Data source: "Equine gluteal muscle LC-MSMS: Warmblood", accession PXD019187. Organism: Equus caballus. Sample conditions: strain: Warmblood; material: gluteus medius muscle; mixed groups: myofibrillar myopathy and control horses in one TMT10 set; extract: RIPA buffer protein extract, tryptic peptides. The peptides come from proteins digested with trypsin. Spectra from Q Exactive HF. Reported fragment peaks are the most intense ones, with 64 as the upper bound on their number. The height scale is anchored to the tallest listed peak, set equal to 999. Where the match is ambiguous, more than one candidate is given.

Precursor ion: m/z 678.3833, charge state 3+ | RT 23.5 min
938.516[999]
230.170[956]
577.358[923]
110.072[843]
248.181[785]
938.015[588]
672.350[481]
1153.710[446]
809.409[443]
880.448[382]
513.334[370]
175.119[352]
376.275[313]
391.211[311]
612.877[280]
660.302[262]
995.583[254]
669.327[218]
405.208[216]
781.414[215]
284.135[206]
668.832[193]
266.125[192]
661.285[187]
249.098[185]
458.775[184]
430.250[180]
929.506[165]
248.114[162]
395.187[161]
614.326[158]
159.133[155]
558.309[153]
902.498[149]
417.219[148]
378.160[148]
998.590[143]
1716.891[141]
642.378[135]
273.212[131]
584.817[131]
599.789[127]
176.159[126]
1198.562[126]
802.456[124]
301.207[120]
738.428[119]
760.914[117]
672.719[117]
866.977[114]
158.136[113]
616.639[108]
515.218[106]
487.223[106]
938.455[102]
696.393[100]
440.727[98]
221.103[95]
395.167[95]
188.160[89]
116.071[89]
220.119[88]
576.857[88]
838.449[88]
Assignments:
376.275  y1 +K(+229.16)
513.334  y2 +H
642.378  y3 +E
1153.710  y6 +PGK(+229.16)
577.358  y6++
612.877  y7++ +A
738.428  y10++ +GGH
802.456  y12++ +GA
866.977  y13++ +E
301.207  b1 +(+229.16)-A
430.250  b2 +E
558.309  b4 +GA
672.350  b6 +GG
809.409  b7 +H
405.208  b7++
880.448  b8 +A
440.727  b8++
696.393  b11++ +PGK(+229.16)
760.914  b12++ +E
273.212  a1
781.414  a7
672.719  precursor-NH3+++
266.125  int(GHA)
110.072  Imm-H
230.170  tag ion
Rank 1: (+229.16)-AEGAGGHAPGK(+229.16)EHK(+229.16) [secure, 99%]
Mods: a TMT 6/10/11-plex tag on the N-terminus, a TMT 6/10/11-plex tag on K11 and a TMT 6/10/11-plex tag on K14
Theoretical neutral mass: 2032.1423 Da
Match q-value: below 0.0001
Observed mass: 2032.128 Da